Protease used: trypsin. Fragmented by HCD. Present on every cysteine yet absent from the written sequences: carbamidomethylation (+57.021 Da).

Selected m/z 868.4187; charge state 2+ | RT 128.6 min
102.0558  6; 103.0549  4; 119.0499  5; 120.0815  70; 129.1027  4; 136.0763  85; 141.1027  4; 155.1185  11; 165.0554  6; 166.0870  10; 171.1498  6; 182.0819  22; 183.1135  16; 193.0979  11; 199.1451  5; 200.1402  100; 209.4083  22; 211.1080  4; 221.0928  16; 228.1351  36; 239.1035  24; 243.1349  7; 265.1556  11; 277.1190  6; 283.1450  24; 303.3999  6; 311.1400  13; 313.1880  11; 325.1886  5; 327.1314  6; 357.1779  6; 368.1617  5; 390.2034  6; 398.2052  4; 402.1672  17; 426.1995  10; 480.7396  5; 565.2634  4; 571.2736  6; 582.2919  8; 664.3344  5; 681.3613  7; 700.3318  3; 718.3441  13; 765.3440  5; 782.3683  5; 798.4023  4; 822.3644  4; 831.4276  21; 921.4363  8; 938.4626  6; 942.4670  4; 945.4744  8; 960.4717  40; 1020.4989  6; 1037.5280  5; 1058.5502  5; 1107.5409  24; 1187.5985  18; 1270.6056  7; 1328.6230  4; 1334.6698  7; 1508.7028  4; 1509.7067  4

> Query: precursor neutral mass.
Neutral mass: 1734.823 Da; formula: (m/z − 1.00728) × 2.

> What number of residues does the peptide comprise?
14 residues in total.

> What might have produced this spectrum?
NLPSKEEFLEFYGY (0.99)

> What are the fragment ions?
| m/z | ion |
|---|---|
| 102.0558 | E immonium |
| 120.0815 | F immonium |
| 136.0763 | Y immonium |
| 182.0819 | y1 |
| 200.1402 | a2 |
| 211.1080 | b2-NH3 |
| 221.0928 | y2-H2O |
| 228.1351 | b2 |
| 239.1035 | y2 |
| 243.1349 | internal LE |
| 277.1190 | internal EF |
| 283.1450 | internal FY-CO |
| 311.1400 | internal FY |
| 313.1880 | internal PSK |
| 325.1886 | b3 |
| 368.1617 | internal FYG |
| 390.2034 | internal EFL |
| 402.1672 | y3 |
| 571.2736 | internal PSKEE |
| 718.3441 | internal PSKEEF |
| 798.4023 | b7 |
| 945.4744 | b8 |
| 1058.5502 | b9 |
| 1187.5985 | b10 |
| 1334.6698 | b11 |
| 1508.7028 | y12 |
| 1509.7067 | y12 isotope |

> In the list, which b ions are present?
b2, b3, b7, b8, b9, b10 and b11.

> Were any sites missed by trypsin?
1, C-terminal to K5.

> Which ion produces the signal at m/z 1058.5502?
The signal at m/z 1058.5502 corresponds to b9, namely the first 9 residues (NLPSKEEFL), charge 1+.

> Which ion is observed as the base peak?
It is a2 at m/z 200.1402: the first 2 residues (NL), charge 1+, minus CO.